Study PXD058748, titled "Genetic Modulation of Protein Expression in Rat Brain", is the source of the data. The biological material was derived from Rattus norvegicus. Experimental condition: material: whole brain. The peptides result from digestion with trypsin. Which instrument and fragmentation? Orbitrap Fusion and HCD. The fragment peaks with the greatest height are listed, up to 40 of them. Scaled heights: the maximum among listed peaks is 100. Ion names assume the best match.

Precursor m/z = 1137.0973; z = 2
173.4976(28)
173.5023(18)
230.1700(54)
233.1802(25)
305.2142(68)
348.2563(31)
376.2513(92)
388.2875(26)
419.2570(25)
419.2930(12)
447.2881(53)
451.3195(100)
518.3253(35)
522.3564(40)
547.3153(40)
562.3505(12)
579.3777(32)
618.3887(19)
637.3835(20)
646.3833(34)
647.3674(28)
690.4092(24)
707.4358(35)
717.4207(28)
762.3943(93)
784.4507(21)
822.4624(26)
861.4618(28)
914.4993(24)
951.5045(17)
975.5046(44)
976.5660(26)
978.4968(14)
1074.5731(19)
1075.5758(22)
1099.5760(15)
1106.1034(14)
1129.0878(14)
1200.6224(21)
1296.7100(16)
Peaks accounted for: [(451.3195, "y1"), (579.3777, "y2"), (707.4358, "y3"), (822.4624, "y4"), (951.5045, "y5"), (376.2513, "b1"), (447.2881, "b2"), (518.3253, "b3"), (647.3674, "b4"), (762.3943, "b5"), (861.4618, "b6"), (975.5046, "b7"), (1074.5731, "b8"), (562.3505, "y2-NH3"), (690.4092, "y3-NH3"), (348.2563, "a1"), (419.2930, "a2"), (305.2142, "whole tag"), (1075.5758, "b8 isotope")]
Leading candidate: [+304.2071]-AAAEDVNVTFEDQQK[+304.2071]
ID confidence: near certain, 99%
Modifications: a TMTpro tag on the N-terminus and a TMTpro tag on K15
Calculated monoisotopic mass: 2272.1832 Da
Precursor error: -1.4 ppm
Share of listed intensity explained: 60%
Protein: Prefoldin subunit 4 (Pfdn4, M0R5N4)